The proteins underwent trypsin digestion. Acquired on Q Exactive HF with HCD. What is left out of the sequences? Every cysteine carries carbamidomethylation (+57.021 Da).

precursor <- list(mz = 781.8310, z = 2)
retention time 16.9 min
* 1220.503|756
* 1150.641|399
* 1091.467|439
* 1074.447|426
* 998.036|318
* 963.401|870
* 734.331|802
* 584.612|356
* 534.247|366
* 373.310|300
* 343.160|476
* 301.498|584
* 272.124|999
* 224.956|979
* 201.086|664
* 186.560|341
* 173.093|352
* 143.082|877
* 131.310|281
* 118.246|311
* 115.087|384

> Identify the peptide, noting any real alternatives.
AAEAEQNDAEEETR 99%

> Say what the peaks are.
534.25 y4; 734.33 y6 +AE; 963.40 y8 +ND; 1091.47 y9 +Q; 1220.50 y10 +E; 143.08 b2 +AA; 272.12 b3 +E; 343.16 b4 +A; 115.09 a2; 173.09 AE-28 internal; 201.09 AE internal

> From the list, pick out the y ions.
y4, y6, y8, y9 and y10.